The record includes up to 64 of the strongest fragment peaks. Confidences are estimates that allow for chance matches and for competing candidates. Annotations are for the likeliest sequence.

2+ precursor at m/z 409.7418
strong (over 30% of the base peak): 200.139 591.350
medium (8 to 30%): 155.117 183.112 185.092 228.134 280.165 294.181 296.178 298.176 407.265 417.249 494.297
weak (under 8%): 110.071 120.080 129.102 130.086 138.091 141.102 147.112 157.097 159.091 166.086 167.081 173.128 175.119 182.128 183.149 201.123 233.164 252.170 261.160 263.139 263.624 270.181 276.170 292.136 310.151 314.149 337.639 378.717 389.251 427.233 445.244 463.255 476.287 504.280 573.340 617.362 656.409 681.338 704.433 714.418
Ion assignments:
* 120.080 = Imm-F
* 129.102 = y1-H2O
* 130.086 = y1-NH3
* 147.112 = y1
* 157.097 = PS-CO internal
* 167.081 = PS-H2O internal
* 173.128 = SL-CO internal
* 183.112 = SL-H2O internal
* 185.092 = PS internal
* 200.139 = a2
* 201.123 = SL internal
* 228.134 = b2
* 233.164 = LF-CO internal
* 261.160 = LF internal
* 276.170 = y2-H2O
* 280.165 = LPS-H2O internal
* 294.181 = y2
* 296.178 = y5^2
* 298.176 = LPS internal
* 407.265 = y3
* 445.244 = PSLF internal
* 476.287 = y4-H2O
* 494.297 = y4
* 573.340 = y5-H2O
* 591.350 = y5
* 704.433 = y6
Hits:
- NLPSLFK (prob. 99%)
Chemical formula: C39H63N9O10; Monoisotopic mass: 817.4698 Da; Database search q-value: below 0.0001; Species: Homo sapiens; Neutral mass: 817.469 Da; Stretches of unproven order: none

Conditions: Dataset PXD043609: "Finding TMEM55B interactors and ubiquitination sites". The sample analysed here came from Homo sapiens. Digestion of the proteins employed trypsin. Recorded with HCD fragmentation (instrument: Orbitrap Fusion Lumos).